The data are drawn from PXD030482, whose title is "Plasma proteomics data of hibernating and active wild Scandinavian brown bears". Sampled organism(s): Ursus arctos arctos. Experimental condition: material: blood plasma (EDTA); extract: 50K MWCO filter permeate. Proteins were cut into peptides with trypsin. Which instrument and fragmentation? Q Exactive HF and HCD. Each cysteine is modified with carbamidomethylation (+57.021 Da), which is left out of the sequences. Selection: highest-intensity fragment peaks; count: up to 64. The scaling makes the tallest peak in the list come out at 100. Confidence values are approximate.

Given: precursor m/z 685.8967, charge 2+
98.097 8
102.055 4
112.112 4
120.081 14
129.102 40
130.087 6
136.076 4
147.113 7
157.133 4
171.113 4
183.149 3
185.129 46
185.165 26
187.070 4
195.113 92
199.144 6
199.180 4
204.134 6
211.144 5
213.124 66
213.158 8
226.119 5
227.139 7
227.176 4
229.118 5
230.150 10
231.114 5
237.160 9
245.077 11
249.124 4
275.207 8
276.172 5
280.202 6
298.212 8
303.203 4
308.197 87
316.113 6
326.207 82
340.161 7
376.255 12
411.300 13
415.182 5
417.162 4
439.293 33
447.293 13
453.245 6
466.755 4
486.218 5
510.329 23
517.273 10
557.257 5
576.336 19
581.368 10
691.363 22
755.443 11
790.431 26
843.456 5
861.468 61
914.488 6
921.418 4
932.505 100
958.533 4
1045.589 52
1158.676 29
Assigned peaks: 147.113 = y1, 275.207 = y2, 376.255 = y3, 447.293 = y4, 576.336 = y5, 691.363 = y6, 790.431 = y7, 861.468 = y8, 932.505 = y9, 466.755 = y9(2+), 1045.589 = y10, 1158.676 = y11, 213.124 = b2, 326.207 = b3, 439.293 = b4, 510.329 = b5, 581.368 = b6, 129.102 = y1-H2O, 130.087 = y1-NH3, 843.456 = y8-H2O, 914.488 = y9-H2O, 195.113 = b2-H2O, 308.197 = b3-H2O, 98.097 = a1, 185.129 = a2, 298.212 = a3, 411.300 = a4, 171.113 = internal-AV, 199.180 = internal-LL-CO, 227.176 = internal-LL, 230.150 = internal-TK, 245.077 = internal-DE, 316.113 = internal-DEA, 415.182 = internal-AVDE, 417.162 = internal-DEAT, 102.055 = immonium E
Peptide: (+26)-VSLLAAVDEATKK
How sure: high
Mass error: -2.1 ppm
Explained intensity: 83%
Bond coverage: 11 of 12